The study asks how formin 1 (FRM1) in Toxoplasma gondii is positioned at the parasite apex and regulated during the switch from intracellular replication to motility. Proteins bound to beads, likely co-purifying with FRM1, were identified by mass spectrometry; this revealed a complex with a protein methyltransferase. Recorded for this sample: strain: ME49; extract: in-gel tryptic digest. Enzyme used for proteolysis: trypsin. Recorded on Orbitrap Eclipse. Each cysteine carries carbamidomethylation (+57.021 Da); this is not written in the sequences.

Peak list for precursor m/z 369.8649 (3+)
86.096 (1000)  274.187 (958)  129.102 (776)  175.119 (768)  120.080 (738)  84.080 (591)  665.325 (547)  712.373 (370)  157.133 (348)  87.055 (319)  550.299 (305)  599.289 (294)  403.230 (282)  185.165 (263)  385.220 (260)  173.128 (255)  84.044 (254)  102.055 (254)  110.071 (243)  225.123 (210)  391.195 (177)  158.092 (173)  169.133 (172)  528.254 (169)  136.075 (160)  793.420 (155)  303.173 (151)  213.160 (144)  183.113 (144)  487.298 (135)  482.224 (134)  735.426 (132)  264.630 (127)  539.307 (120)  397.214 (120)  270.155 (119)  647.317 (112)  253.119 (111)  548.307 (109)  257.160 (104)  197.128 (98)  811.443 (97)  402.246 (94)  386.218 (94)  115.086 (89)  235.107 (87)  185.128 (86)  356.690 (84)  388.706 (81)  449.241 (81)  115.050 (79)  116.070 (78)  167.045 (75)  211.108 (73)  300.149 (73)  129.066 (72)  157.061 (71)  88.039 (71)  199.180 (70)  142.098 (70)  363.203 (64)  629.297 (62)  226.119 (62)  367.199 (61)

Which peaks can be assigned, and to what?
175.12 → y1
274.19 → y2
403.23 → y3
550.30 → y4
665.33 → y5
793.42 → y6
397.21 → y6++
158.09 → y1-NH3
257.16 → y2-NH3
385.22 → y3-H2O
647.32 → y5-H2O
87.06 → a1
391.20 → int KDF
84.04 → immonium E-H2O
84.08 → immonium K-NH3
86.10 → immonium L/I
88.04 → immonium D
102.06 → immonium E
120.08 → immonium F

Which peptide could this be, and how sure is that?
- NSLKDFEVR (confidence 0.99)

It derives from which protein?
Lysine--tRNA ligase (TGME49_205710, S8F2I2), residues 277 to 285.

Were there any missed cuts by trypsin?
Missed after K4; count 1.

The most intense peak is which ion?
m/z 86.096 is assigned as immonium L/I, that is, the immonium ion of leucine or isoleucine.